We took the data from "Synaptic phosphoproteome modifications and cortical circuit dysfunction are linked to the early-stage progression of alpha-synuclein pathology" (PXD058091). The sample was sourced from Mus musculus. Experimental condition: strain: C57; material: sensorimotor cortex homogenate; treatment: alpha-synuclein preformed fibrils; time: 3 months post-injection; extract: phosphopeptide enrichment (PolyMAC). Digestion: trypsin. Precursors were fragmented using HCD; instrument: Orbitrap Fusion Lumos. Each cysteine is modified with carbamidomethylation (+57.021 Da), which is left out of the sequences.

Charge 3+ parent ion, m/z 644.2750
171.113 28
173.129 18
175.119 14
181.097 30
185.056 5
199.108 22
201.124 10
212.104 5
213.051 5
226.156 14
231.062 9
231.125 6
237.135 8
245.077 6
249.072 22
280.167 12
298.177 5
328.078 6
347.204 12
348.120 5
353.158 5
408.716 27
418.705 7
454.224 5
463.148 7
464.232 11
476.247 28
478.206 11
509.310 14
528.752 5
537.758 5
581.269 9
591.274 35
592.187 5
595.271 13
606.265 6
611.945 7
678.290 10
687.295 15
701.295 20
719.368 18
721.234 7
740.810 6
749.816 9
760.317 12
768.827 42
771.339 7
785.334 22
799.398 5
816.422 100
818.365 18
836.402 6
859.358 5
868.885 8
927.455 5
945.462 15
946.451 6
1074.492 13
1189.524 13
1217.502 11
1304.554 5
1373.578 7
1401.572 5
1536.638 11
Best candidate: DDKHGSYEN(+0.98)AVHSGALDD
ID confidence: 70%
Runners-up: other 30%
Precursor neutral mass: 1929.803 Da
Explained peaks: 785.334: b15^2+; 249.072: y2; 1217.502: b11; 478.206: b4-H2O; 231.062: b2; 749.816: b14^2+; 740.810: b14-H2O^2+; 213.051: b2-H2O